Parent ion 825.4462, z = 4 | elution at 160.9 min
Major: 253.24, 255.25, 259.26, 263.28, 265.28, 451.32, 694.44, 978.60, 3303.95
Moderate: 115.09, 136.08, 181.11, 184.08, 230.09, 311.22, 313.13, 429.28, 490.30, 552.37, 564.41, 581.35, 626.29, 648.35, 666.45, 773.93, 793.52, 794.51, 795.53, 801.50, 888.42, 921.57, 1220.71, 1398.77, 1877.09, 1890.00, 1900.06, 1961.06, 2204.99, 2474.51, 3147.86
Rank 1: (tmtpro)-IYIVQGLELQPQDNNGLC(cam)DPYIK(tmtpro) (0.90)
Mods: a TMTpro tag on the N-terminus, carbamidomethylation on C18 and a TMTpro tag on K23
Formula: C136[13C]14H238N32[15N]4O44S
Bond coverage: 7 of 22
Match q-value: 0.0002
Observed mass: 3297.756 Da
Fragment annotation: 451.32 = y1, 564.41 = y2, 694.44 = b3, 793.52 = b4, 921.57 = b5, 978.60 = b6, 1220.71 = b8, 666.45 = a3, 136.08 = imm(Y)

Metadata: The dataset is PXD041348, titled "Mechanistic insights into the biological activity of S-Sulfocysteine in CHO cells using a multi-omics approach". Sample origin: Cricetulus griseus. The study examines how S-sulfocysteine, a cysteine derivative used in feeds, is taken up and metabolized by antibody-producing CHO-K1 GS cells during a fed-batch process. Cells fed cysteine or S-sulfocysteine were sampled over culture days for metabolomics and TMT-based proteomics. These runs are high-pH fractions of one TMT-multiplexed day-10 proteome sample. Proteins were proteolysed with trypsin. The data come from timsTOF Pro.